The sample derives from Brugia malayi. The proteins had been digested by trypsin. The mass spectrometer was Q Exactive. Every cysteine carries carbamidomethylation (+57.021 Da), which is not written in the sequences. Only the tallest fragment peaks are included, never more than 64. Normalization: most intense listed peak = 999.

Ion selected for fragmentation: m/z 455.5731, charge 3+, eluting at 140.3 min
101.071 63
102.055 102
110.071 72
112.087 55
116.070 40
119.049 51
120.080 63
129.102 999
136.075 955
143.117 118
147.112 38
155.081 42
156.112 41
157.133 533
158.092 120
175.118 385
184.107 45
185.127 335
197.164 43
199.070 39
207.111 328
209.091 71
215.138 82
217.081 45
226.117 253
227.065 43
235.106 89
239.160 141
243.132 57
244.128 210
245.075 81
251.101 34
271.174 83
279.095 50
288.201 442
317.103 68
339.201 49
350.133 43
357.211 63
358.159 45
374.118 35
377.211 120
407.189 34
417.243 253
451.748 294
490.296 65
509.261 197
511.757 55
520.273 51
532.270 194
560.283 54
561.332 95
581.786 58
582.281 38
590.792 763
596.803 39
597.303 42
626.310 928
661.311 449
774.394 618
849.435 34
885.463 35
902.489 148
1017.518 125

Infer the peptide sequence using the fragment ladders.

Since the precursor at m/z 455.5731 has charge 3+, its neutral mass is 1363.697 Da.

y ladder, read from the C-terminal end, beginning with water plus a proton (19.018):
y1 175.118: +156.100 = R
y2 288.201: +113.083 = L/I
y3 417.243: +129.042 = E
y4 532.270: +115.027 = D
y5 661.311: +129.041 = E
y6 774.394: +113.083 = L/I
y7 902.489: +128.095 = K
y8 1017.518: +115.029 = D
MH+ - last y ion: 347.19 = an unresolved gap

Sequence with mass gaps: {347.19}DKLEDELR. L is written for L/I.

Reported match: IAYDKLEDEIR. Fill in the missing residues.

Gap 347.19 -> IAY (347.185)
Calculated mass 1363.698 Da; observed 1363.697 Da.

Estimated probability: 0.99
Matched peaks: imm Y 136.075 | y10++ 626.310 | y9++ 590.792 | y6+ 774.394 | a2+ 157.133 | y5+ 661.311 | y2+ 288.201 | y1+ 175.118 | b2+ 185.127 | AY-CO internal 207.111 | y7++ 451.748 | y3+ 417.243 | DK internal 244.128 | y8++ 509.261 | y4+ 532.270 | y7+ 902.489 | y8+ 1017.518 | y1-NH3+ 158.092 | imm E 102.055 | AY internal 235.106 | y2-NH3+ 271.174 | LE-CO internal 215.138 | ED internal 245.075 | DKL internal 357.211 | y9-H2O++ 581.786 | LE internal 243.132 | imm R-NH3 112.087 | YDKL internal 520.273 | YD internal 279.095 | ED-CO internal 217.081 | LED internal 358.159 | AYD internal 350.133 | ED-H2O internal 227.065 | y9-NH3++ 582.281 | y7-NH3+ 885.463 | EDE internal 374.118 | YD-CO internal 251.101 | YDK internal 407.189